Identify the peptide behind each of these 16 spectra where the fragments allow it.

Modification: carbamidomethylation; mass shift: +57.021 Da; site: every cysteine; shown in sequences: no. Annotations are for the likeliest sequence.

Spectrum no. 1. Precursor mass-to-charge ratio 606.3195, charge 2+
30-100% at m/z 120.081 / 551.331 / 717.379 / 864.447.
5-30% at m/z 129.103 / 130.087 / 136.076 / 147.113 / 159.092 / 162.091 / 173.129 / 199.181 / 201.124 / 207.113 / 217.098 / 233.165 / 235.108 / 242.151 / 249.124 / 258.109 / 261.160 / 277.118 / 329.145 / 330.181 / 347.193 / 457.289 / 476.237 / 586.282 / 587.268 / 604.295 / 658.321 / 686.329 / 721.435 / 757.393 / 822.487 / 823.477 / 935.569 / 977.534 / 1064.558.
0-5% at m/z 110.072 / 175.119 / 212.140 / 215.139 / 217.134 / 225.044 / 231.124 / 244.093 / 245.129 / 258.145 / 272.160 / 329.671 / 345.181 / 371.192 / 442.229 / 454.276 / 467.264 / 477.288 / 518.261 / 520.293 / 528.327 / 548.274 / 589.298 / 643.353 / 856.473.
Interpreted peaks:
120.081 Imm-F
864.447 y7
717.379 y6
207.113 a2
330.181 b3-H2O
977.534 y8
604.295 y5
235.108 b2
233.165 int. LF-CO
587.268 y5-NH3
1064.558 y9
476.237 y4
129.103 y1-H2O
347.193 y3
217.098 b2-H2O
261.160 int. LF
147.113 y1
201.124 int. SL
173.129 int. SL-CO
586.282 y5-H2O
130.087 y1-NH3
242.151 int. IQ
329.145 int. QEA
258.109 int. QE
258.145 y2-H2O
442.229 int. IQEA
518.261 int. FIQE
371.192 int. IQE
Suggested sequence: FSLFIQEAEK
Certainty: 99%
Intensity explained: 65% | Protein match: DENN domain-containing protein 2D (DENND2D, Q9H6A0) | Position in protein: 431-440 | Protein's organism: Homo sapiens

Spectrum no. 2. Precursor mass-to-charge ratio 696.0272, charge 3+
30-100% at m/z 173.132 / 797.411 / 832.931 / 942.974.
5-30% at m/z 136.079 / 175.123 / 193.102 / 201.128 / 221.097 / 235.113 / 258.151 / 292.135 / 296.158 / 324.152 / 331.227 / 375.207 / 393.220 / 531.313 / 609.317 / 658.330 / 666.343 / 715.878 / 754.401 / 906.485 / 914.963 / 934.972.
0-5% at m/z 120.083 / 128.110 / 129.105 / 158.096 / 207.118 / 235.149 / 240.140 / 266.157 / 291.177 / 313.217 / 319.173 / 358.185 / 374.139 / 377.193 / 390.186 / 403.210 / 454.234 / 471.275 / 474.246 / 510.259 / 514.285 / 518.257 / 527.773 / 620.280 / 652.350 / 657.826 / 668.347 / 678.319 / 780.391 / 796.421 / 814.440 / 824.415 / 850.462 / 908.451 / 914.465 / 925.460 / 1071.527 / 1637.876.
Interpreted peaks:
531.313 y5
914.963 y16++
934.972 y17-NH3++
120.083 Imm-F
514.285 y5-NH3
266.157 y5++
Suggested sequence: SLGYAYVNFLQLADAQ(+0.98)KAL
Certainty: 55%
Other contenders: anything else, probability 45%

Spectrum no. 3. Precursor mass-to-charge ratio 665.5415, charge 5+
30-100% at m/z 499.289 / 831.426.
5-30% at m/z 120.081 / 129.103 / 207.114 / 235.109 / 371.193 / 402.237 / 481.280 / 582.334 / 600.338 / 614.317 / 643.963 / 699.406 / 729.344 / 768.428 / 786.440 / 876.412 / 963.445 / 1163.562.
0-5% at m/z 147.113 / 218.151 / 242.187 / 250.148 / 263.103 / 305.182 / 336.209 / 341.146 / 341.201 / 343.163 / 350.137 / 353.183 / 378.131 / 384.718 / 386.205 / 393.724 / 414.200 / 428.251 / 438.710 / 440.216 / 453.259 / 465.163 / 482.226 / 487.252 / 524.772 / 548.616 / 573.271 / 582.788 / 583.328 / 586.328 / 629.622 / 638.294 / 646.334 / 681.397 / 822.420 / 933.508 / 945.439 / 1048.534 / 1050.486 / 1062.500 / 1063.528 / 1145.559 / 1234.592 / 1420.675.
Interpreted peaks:
499.289 y5
729.344 y7
1163.562 y11
129.103 y1-H2O
963.445 y9
120.081 Imm-F
614.317 y6
876.412 y8
207.114 int. SF-CO
402.237 y4
481.280 y5-H2O
235.109 int. SF
438.710 y8++
1420.675 y14
482.226 y9++
263.103 int. FD
250.148 y5++
350.137 int. SFD
353.183 int. PPSA
1234.592 y12
465.163 int. SFDD
218.151 y2
305.182 y3
147.113 y1
945.439 y9-H2O
1145.559 y22++
386.205 int. KGEA
378.131 int. FDD
Suggested sequence: GKPM(+15.99)INLYTDKDTGKPKGEATVSFDDPPSAK
Certainty: 90%
Intensity explained: 61% | Protein match: TATA-binding protein-associated factor 2N (TAF15, Q92804) | Position in protein: 267-297 | Protein's organism: Homo sapiens

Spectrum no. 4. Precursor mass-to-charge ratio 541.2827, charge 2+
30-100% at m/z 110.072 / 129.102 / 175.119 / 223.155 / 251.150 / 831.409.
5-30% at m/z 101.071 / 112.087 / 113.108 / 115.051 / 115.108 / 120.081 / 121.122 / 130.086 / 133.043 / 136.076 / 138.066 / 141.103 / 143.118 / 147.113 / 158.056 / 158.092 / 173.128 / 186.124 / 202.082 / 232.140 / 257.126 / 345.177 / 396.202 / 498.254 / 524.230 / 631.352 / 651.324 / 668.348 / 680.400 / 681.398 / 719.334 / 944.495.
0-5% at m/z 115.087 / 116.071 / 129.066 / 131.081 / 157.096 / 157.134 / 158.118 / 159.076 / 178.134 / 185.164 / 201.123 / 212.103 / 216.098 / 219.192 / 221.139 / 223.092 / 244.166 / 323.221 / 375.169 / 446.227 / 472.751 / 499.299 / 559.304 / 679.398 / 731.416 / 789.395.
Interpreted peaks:
110.072 Imm-H
831.409 y7
223.155 a2
175.119 y1
251.150 b2
944.495 y8
136.076 Imm-Y
668.348 y6
232.140 y2
396.202 b3-H2O
112.087 Imm-R-NH3
651.324 y6-NH3
158.092 y1-NH3
472.751 y8++
Suggested sequence: HLYGLHEGR
Certainty: 98%
Intensity explained: 53% | Protein match: Tenascin-X (TNXB, P22105) | Protein's organism: Homo sapiens

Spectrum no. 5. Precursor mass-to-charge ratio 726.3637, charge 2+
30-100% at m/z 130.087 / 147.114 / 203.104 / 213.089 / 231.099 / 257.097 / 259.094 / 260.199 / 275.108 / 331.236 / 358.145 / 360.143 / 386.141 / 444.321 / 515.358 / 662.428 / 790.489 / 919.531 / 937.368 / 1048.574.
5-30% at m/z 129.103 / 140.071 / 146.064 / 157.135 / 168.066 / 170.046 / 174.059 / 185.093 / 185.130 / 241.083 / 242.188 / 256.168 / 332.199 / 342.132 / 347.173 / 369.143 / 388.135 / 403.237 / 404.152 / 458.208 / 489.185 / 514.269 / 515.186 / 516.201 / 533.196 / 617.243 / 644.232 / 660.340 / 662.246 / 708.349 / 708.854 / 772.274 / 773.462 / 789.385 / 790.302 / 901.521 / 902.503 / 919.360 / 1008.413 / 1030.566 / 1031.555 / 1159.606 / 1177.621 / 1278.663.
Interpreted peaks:
331.236 y3
1048.574 y9
231.099 int. TE
919.531 y8
386.141 b3-H2O
257.097 b2-H2O
662.428 y6
147.114 y1
260.199 y2
203.104 int. TE-CO
444.321 y4
515.358 y5
360.143 int. TEE
790.489 y7
275.108 b2
937.368 b7
213.089 int. TE-H2O
259.094 int. EE
130.087 y1-NH3
533.196 b4
515.186 b4-H2O
241.083 int. EE-H2O
404.152 b3
1177.621 y10
174.059 b1
146.064 a1
773.462 y7-NH3
129.103 y1-H2O
1030.566 y9-H2O
489.185 int. TEEE
1031.555 y9-NH3
1278.663 y11
342.132 int. TEE-H2O
516.201 int. EEEQ
901.521 y8-H2O
644.232 b5-H2O
388.135 int. EEE
403.237 int. FALA
256.168 int. ALA
902.503 y8-NH3
1008.413 b8
242.188 y2-H2O
919.360 b7-H2O
1159.606 y10-H2O
347.173 int. QFA
185.130 int. AL
157.135 int. AL-CO
332.199 int. FAL
790.302 b6
Suggested sequence: (+42.01)-MTEEEQFALALK
Certainty: 99%
Intensity explained: 90% | Protein match: BRCA1-A complex subunit RAP80 (UIMC1, Q96RL1) | Position in protein: 79-90 | Protein's organism: Homo sapiens

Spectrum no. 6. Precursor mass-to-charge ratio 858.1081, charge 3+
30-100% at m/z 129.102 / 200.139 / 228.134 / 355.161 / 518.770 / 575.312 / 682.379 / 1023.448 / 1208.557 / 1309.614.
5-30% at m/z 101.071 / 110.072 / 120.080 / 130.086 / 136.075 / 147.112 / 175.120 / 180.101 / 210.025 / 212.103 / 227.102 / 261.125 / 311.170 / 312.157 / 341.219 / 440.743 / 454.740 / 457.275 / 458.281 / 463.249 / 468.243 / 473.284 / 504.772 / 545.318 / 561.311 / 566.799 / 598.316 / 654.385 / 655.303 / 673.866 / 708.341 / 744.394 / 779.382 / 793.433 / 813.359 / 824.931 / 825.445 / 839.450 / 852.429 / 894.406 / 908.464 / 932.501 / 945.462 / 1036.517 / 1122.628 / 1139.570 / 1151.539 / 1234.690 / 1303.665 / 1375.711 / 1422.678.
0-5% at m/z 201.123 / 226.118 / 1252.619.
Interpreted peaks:
518.770 b8++
682.379 b5
1309.614 y12
575.312 b9++
1023.448 y9
1208.557 y11
355.161 int. PEQ
779.382 y7
175.120 y1
894.406 y8
454.740 b7++
110.072 Imm-H
654.385 a5
708.341 y6
468.243 int. PEQL
545.318 b4
908.464 b7
136.075 Imm-Y
932.501 b16++
1422.678 y13
227.102 int. PE
655.303 y12++
673.866 b11-NH3++
101.071 Imm-Q
1151.539 y10
1036.517 b8
566.799 b9-NH3++
945.462 y17++
120.080 Imm-F
839.450 b14++
Suggested sequence: RQLFHPEQLITGKEDAANNYAR selected as M+1
Certainty: 90%
Intensity explained: 61%

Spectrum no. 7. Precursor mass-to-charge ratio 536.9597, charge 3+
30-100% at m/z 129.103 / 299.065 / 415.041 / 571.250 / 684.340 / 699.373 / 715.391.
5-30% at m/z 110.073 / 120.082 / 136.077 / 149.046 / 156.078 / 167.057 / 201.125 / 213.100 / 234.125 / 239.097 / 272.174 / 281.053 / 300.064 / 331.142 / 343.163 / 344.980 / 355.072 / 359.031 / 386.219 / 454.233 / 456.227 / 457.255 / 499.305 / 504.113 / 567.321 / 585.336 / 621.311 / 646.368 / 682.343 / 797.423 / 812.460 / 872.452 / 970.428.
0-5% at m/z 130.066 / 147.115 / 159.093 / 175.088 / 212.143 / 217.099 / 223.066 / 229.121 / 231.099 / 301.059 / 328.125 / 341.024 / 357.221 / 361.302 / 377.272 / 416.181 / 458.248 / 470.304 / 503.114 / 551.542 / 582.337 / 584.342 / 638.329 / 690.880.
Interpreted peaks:
684.340 y6
699.373 b6
571.250 y5
201.125 a2
797.423 y7
812.460 b7
213.100 y2
585.336 b5
156.078 y1
456.227 y4
343.163 int. LDN
682.343 b6-NH3
110.073 Imm-H
567.321 b5-H2O
328.125 y3
690.880 y12++
470.304 b4
229.121 b2
357.221 b3
416.181 int. DKDG
Suggested sequence: DLKLDNILLDKDGH
Certainty: 99%
Intensity explained: 36% | Protein match: Protein kinase C theta type (PRKCQ, Q04759) | Position in protein: 504-517 | Protein's organism: Homo sapiens

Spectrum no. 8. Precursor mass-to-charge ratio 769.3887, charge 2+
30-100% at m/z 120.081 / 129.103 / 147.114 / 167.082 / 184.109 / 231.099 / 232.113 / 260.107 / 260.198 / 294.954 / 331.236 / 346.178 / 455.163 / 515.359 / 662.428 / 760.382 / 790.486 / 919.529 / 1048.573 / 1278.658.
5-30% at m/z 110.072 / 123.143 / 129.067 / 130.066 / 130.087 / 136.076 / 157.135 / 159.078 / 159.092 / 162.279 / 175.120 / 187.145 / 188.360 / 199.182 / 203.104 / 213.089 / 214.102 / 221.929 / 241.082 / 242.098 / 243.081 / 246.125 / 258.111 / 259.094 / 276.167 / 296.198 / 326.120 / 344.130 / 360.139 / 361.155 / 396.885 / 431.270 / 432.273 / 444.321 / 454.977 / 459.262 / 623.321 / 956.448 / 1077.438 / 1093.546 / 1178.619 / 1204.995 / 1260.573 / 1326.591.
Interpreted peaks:
760.382 precursor-H2O++
1278.658 y11
1048.573 y9
331.236 y3
662.428 y6
147.114 y1
260.198 y2
515.359 y5
790.486 y7
919.529 y8
260.107 b2
120.081 Imm-F
232.113 a2
129.103 y1-H2O
231.099 int. TE
444.321 y4
344.130 b3-NH3
130.087 y1-NH3
242.098 b2-H2O
360.139 int. TEE
259.094 int. EE
1260.573 b11-H2O
213.089 int. TE-H2O
361.155 b3
203.104 int. TE-CO
243.081 b2-NH3
258.111 int. EQ
241.082 int. EE-H2O
Suggested sequence: QMTEEEQFALALK
Certainty: 99%
Intensity explained: 64% | Protein match: BRCA1-A complex subunit RAP80 (UIMC1, Q96RL1) | Position in protein: 78-90 | Protein's organism: Homo sapiens

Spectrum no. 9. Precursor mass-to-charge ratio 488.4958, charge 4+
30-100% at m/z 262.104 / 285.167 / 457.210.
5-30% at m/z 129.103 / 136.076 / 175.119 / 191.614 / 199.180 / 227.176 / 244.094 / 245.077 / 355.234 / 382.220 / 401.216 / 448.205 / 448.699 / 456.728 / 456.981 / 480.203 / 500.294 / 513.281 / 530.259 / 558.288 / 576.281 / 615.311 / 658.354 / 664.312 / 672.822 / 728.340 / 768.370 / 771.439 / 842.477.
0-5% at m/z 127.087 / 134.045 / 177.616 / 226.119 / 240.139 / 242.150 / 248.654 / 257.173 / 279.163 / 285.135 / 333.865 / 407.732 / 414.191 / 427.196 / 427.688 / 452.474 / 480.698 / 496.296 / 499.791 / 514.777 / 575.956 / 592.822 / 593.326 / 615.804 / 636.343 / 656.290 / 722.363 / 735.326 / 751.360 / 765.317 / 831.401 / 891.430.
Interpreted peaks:
285.167 b3
382.220 b4
401.216 y3
672.822 y12++
191.614 b4++
175.119 y1
658.354 y5
530.259 y4
615.311 y11++
842.477 y7
728.340 y13-NH3++
558.288 y10++
771.439 y6
664.312 y12-NH3++
514.777 y9++
240.139 b5++
226.119 int. AGP
257.173 a3
722.363 b7
Suggested sequence: RAGPPQDNSGEALKEPER
Certainty: 99%
Intensity explained: 34% | Protein match: DENN domain-containing protein 2D (DENND2D, Q9H6A0) | Position in protein: 21-38 | Protein's organism: Homo sapiens

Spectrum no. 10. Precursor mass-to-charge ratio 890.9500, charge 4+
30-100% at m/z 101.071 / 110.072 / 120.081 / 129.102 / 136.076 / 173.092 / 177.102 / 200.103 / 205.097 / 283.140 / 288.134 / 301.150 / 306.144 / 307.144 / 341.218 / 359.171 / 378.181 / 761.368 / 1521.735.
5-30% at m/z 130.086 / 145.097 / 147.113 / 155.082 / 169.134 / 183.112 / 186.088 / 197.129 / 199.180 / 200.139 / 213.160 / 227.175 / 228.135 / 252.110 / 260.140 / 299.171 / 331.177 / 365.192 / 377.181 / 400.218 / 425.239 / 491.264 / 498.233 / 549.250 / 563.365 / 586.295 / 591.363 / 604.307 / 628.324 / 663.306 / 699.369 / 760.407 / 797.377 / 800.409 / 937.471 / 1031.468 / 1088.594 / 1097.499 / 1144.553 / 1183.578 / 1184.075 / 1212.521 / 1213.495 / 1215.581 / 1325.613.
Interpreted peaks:
177.102 a2
120.081 Imm-F
288.134 b3-H2O
136.076 Imm-Y
307.144 y2
341.218 int. QVI
110.072 Imm-H
306.144 b3
378.181 y3
205.097 b2
359.171 b4-H2O
283.140 int. PGQ
761.368 y13++
1521.735 y13
129.102 y1-H2O
200.103 int. AQ
101.071 Imm-Q
301.150 int. TAQ
173.092 int. TA
169.134 int. PV-CO
1097.499 y9
147.113 y1
228.135 int. QV
800.409 y7
197.129 int. PV
1212.521 y10
628.324 y5
145.097 int. TA-CO
1184.075 y22++ 13C
491.264 y4
699.369 y6
299.171 int. AQV
1325.613 y11
200.139 int. QV-CO
400.218 int. TAQV
586.295 b6-H2O
155.082 int. PG
937.471 y8
425.239 int. PVLD
213.160 int. VI
604.307 b6
377.181 b4
199.180 int. II-CO
663.306 y11++
1183.578 y22++
130.086 y1-NH3
549.250 y9++
186.088 int. GQ
227.175 int. II
Suggested sequence: GFTAQVIILN(+0.98)HPGQISAGYAPVLDCHTAHIACK
Certainty: 65%
Other contenders: GFTAQVIILNHPGQ(+0.98)ISAGYAPVLDCHTAHIACK, probability 25%; GFTAQVIILNHPGQISAGYAPVLDCHTAHIACK selected as M+1, probability 10%
Protein match: Elongation factor 1-alpha 1 (EEF1A1, P68104) | Position in protein: 339-371 | Protein's organism: Homo sapiens

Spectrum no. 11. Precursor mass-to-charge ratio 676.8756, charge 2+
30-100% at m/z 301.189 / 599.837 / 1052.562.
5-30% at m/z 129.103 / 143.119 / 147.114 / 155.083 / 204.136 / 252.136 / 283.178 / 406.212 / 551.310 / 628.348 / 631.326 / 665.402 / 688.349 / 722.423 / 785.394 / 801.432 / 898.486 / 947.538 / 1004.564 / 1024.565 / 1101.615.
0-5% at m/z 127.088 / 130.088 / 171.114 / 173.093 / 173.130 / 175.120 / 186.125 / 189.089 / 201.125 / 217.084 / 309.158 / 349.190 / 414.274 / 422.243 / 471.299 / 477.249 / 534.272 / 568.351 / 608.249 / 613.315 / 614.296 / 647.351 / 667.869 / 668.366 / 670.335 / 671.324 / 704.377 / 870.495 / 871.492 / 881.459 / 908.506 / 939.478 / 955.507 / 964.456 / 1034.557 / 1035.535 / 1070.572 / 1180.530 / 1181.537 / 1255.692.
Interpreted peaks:
599.837 y13++
301.189 y3
1052.562 b12
1101.615 y12
155.083 b2
628.348 y14++
204.136 y2
665.402 y7
147.114 y1
252.136 b3
947.538 y10
406.212 b5
722.423 y8
631.326 b7
688.349 b8
551.310 y12++
1004.564 y11
143.119 int. GL-CO
1024.565 a12
283.178 y3-H2O
785.394 b9
129.103 y1-H2O
127.088 a2
939.478 b11
1035.535 b12-NH3
568.351 y6
349.190 b4
1034.557 b12-H2O
171.114 int. GL
309.158 int. GPPG
534.272 int. PPGPQG
670.335 b8-H2O
477.249 int. PPGPQ
130.088 y1-NH3
186.125 y2-H2O
414.274 y4
668.366 precursor-NH3++
671.324 b8-NH3
1255.692 y14
422.243 int. PGLPG
613.315 b7-H2O
471.299 y5
667.869 precursor-H2O++
614.296 b7-NH3
Suggested sequence: PGPPGPQGPPGLPGK
Certainty: 99%
Intensity explained: 85% | Protein match: Acetylcholinesterase collagenic tail peptide (COLQ, Q9Y215) | Position in protein: 101-115 | Protein's organism: Homo sapiens

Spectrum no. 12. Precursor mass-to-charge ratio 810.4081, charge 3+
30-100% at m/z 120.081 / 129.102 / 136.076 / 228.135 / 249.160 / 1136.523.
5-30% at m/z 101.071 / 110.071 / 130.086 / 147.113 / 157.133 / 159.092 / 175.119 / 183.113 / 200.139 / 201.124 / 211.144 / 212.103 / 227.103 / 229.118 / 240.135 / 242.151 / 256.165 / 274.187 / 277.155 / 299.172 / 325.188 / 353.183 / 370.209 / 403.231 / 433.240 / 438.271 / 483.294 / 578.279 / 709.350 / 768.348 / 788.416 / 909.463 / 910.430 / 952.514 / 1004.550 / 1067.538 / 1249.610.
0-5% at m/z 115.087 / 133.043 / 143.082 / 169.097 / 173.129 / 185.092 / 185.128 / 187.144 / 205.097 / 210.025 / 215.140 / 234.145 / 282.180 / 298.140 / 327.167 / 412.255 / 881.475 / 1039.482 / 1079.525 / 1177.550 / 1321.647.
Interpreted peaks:
1136.523 y10
136.076 Imm-Y
370.209 int. AALN
175.119 y1
299.172 int. QAV
101.071 Imm-Q
910.430 y8
274.187 y2
256.165 int. AAL
768.348 y6
438.271 int. LNLP
1249.610 y11
403.231 y3
325.188 int. NLP
133.043 Imm-C(cam)
412.255 int. ALNL
1039.482 y9
298.140 int. PEA
Suggested sequence: (+42.01)-CGPQAVRAALNLPEAASYDEVR
Certainty: 90%
Intensity explained: 41% | Protein match: DNA-directed RNA polymerase I subunit RPA1 (POLR1A, O95602) | Position in protein: 822-843 | Protein's organism: Homo sapiens

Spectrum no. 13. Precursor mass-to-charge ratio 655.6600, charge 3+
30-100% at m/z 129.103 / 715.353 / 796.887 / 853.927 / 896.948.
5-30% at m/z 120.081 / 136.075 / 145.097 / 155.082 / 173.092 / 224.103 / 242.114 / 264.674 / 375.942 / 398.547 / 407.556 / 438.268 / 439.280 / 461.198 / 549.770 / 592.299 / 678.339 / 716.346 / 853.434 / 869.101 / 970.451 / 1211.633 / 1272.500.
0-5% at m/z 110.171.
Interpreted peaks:
896.948 y16++
796.887 y14++
129.103 y1-H2O
715.353 y13++
970.451 y9
242.114 b3-H2O
145.097 a2
438.268 y3
1211.633 y11
136.075 Imm-Y
549.770 y10++
853.434 y15++
592.299 y5-H2O
678.339 b13++
155.082 b2-H2O
173.092 b2
Suggested sequence: ATSLYSMIKGDTSGDYKK
Certainty: 99%
Intensity explained: 73% | Protein match: Annexin A5 (ANXA5, P08758) | Position in protein: 293-310 | Protein's organism: Homo sapiens

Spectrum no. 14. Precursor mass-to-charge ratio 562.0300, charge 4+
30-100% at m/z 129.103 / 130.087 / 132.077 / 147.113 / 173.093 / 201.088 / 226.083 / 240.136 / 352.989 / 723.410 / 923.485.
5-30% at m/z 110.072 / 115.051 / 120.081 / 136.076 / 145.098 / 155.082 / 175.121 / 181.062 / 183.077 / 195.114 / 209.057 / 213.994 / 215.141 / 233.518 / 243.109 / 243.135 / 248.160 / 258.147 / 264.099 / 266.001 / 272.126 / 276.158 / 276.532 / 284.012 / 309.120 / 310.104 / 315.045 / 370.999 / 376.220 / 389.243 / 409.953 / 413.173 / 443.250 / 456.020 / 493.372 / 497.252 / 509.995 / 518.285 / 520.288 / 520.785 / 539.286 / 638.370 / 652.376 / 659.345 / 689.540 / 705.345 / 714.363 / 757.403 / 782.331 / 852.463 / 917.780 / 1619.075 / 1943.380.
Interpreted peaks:
129.103 y1-H2O
923.485 y8
723.410 y6
147.113 y1
130.087 y1-NH3
539.286 y4
652.376 y5
136.076 Imm-Y
272.126 int. AEA
852.463 y7
376.220 y3
248.160 y2
Suggested sequence: YEEIAQ(+0.98)RSKSEAEALYQTK
Certainty: 75%
Other contenders: YEEIAQRSKSEAEALYQTK selected as M+1, probability 15%
Deamidation and a 13C precursor both add about 1 Da.
Protein match: Keratin, type II cytoskeletal 2 oral (KRT76, Q01546) | Position in protein: 361-379 | Protein's organism: Homo sapiens

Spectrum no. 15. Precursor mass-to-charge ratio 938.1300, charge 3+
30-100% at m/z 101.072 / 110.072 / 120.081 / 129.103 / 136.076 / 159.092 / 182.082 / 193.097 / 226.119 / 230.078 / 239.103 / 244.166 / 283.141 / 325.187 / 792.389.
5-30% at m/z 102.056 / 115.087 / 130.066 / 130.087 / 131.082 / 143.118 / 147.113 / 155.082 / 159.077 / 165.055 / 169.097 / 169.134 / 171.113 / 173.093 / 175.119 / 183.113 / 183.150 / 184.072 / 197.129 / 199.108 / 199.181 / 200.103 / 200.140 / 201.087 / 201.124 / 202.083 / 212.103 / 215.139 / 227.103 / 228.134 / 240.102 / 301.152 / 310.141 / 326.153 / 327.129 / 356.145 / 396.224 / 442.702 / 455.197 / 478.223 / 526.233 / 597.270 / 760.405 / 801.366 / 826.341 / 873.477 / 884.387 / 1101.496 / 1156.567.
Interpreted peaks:
120.081 Imm-F
136.076 Imm-Y
182.082 y1
239.103 y2
110.072 Imm-H
283.141 int. PGQ
101.072 Imm-Q
230.078 b2
792.389 y8
455.197 int. PPME
200.103 int. AAG
102.056 Imm-E
327.129 b3
526.233 int. PPMEA
310.141 y3
597.270 int. PPMEAA
396.224 int. PGQI
326.153 int. PPM
826.341 b8
202.083 a2
301.152 int. TAQ
1156.567 y11
Suggested sequence: NDPPMEAAGFTAQVIILNHPGQISAGY selected as M+1
Certainty: 85%
Other contenders: anything else, probability 15%
Intensity explained: 47%

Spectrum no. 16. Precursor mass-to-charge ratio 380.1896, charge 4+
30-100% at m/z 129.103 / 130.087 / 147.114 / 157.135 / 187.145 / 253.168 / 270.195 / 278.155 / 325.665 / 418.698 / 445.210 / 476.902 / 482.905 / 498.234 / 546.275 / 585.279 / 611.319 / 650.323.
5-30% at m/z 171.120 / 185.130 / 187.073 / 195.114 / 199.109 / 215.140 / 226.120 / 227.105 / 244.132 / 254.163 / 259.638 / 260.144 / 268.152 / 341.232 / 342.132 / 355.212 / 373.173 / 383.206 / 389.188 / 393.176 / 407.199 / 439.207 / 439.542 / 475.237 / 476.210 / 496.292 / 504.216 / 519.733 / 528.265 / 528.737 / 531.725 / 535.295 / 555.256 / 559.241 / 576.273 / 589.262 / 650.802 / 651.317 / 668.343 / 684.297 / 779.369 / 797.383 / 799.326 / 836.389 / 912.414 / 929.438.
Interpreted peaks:
482.905 y12+++
129.103 y1-H2O
445.210 y11+++
157.135 a2
278.155 y2
418.698 y7++
147.114 y1
130.087 y1-NH3
325.665 y5++
650.323 y5
270.195 int. LR
498.234 int. RPED
389.188 y3-H2O
254.163 int. RP
341.232 b3
535.295 y4
496.292 int. LRPE
407.199 y3
342.132 int. PED
476.210 y8++
185.130 b2
199.109 int. PE-CO
373.173 int. EDK
244.132 int. DK
589.262 y10++
171.120 b3++
268.152 y4++
259.638 y4-NH3++
779.369 y6
227.105 int. PE
393.176 y10+++
836.389 y7
187.073 int. GE
383.206 int. RPE
260.144 y2-H2O
531.725 y9-H2O++
504.216 int. DKEM
Suggested sequence: ALRPEDGEDKEMK
Certainty: 99%
Intensity explained: 61% | Protein match: Mitotic interactor and substrate of PLK1 (MISP, Q8IVT2) | Position in protein: 110-122 | Protein's organism: Homo sapiens

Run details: Species sampled: Homo sapiens. For these spectra the fragmentation method was HCD.